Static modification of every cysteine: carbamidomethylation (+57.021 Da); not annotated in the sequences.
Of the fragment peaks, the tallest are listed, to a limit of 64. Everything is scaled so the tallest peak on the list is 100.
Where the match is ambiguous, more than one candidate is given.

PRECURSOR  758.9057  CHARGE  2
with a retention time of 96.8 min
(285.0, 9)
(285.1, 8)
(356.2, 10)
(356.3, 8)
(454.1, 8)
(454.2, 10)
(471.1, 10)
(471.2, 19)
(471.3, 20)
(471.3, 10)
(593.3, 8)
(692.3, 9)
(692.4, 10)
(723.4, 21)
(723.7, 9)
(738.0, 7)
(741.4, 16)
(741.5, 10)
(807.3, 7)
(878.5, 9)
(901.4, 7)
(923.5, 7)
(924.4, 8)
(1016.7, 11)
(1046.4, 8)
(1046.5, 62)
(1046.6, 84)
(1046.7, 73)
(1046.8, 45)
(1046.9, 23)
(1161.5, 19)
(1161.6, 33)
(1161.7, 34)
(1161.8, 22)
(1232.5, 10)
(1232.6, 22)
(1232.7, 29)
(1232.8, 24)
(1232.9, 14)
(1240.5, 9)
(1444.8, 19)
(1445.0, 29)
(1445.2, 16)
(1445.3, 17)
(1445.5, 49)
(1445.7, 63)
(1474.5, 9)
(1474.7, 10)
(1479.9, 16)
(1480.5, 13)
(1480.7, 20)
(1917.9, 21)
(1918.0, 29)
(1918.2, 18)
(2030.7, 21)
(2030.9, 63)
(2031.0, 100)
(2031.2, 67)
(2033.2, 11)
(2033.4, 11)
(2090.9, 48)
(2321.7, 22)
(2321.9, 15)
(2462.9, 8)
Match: no peptide assigned

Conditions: Organisms in this study: Mycoplasmoides genitalium G37 and Mycoplasma mycoides subsp. capri str. GM12. Sample conditions: strain: JCVI-Syn3A; material: membrane-enriched cell fraction; genotype: synthetic minimal genome; medium: SP4 medium with 3 mg/mL maltose; time: stationary phase; extract: trypsin/Lys-C digest, C18 cleanup. The peptides result from digestion with trypsin. The instrument was LTQ Orbitrap Velos Pro. Low-resolution MS/MS; allow 0.5 m/z on fragment masses.